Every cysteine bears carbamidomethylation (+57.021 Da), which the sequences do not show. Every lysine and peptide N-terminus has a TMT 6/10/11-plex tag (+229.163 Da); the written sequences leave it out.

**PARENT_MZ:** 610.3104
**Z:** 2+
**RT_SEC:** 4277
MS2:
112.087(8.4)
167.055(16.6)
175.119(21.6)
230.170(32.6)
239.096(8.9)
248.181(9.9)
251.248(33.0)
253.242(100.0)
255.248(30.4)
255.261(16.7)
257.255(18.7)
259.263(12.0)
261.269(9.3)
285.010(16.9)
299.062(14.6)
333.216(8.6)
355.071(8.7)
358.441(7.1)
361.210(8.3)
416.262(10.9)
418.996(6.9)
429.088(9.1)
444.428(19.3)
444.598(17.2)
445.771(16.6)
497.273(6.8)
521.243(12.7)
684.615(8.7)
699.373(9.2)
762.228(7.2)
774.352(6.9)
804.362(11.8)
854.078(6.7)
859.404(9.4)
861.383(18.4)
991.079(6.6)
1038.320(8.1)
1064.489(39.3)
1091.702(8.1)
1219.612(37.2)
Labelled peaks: 112.087 (Imm-R-NH3), 175.119 (y(1)), 230.170 (whole tag), 333.216 (a(1)), 361.210 (b(1)), 416.262 (y(4)), 521.243 (b(2)), 699.373 (y(7)), 804.362 (b(5)), 859.404 (y(8)), 861.383 (b(6)), 1219.612 (precursor)
Proposed peptide: MCPGEGLAR (99%)
Modified residues: only the fixed ones | Share of listed intensity explained: 29% | Bonds covered: 5 of 8 | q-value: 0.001 | Protein match: Cytochrome P450 2K4-like (A0A3Q2DC04) | Location: 453-461 | Neutral mass: 1218.606 Da

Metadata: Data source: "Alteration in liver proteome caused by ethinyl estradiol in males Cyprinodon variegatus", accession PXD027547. Organism(s): Cyprinodon variegatus. Conditions of this sample: run type: fraction series; material: liver; sex: male; TMT mix: 5 ethinyl estradiol 100 ng/L pools and 5 solvent control (DMSO) pools; time: 7 days exposure. Digestion was done with trypsin. For these measurements the instrument was LTQ Orbitrap Elite.